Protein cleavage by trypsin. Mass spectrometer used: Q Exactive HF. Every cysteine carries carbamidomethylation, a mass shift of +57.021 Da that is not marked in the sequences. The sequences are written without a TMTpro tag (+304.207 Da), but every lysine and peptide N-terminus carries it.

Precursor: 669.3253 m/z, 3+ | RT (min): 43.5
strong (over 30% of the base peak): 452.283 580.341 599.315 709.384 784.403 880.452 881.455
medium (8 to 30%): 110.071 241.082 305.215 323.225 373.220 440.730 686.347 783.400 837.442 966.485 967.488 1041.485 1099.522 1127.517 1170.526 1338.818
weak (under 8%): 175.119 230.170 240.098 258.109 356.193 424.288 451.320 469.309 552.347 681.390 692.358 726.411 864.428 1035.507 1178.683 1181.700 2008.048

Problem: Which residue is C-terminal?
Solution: Arginine, symbol R.

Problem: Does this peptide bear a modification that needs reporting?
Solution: None to report.

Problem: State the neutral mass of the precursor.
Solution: 2004.954 Da, where the mass equals 3 times (m/z − 1.00728).

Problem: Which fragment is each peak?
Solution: 175.119 is y1 +R; 373.220 is y3 +PT; 599.315 is y5 +PE; 686.347 is y6 +S; 783.400 is y7 +P; 880.452 is y8 +P; 440.730 is y8^2+; 452.283 is b1 +F; 580.341 is b2 +Q; 709.384 is b3 +E; 837.442 is b4 +Q; 966.485 is b5 +E; 356.193 is y3-NH3; 692.358 is b3-NH3; 424.288 is a1; 552.347 is a2; 681.390 is a3; 240.098 is internal QE-H2O; 258.109 is internal QE; 305.215 is tag ion

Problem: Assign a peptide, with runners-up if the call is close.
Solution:
  FQEQECPPSPEPTR [very high]

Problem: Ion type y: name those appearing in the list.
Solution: y1, y3, y5, y6, y7 and y8.